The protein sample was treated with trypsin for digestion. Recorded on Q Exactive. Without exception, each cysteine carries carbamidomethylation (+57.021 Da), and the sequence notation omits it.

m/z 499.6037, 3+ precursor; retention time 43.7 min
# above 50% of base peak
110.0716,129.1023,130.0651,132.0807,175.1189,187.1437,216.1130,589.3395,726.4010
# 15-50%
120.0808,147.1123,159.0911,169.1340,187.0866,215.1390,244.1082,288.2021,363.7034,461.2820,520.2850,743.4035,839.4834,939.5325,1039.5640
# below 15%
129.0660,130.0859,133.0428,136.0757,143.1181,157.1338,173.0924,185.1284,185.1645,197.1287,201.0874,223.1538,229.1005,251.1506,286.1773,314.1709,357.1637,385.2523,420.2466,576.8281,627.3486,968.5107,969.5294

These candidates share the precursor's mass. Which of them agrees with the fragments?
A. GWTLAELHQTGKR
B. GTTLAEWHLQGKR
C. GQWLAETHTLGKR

Pick A, GWTLAELHQTGKR. Matched b and y ion counts: 12 for A, 1 for B and 1 for C.

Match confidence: near certain
Fragment assignments: Imm-H at 110.07; y1 at 175.12; y6 at 726.40; a2 at 216.11; internal TL-CO at 187.14; y5 at 589.34; internal TL at 215.14; b2 at 244.11; y9^2 at 520.29; y9 at 1039.56; y4 at 461.28; y6^2 at 363.70; y7 at 839.48; Imm-W at 159.09; internal AE at 201.09; internal TL-H2O at 197.13; internal LA at 185.13; internal LH at 251.15; y11^2 at 627.35; internal AE-CO at 173.09; internal TLA at 286.18; y7^2 at 420.25; internal LA-CO at 157.13; y10^2 at 576.83; internal LAE at 314.17; internal LH-CO at 223.15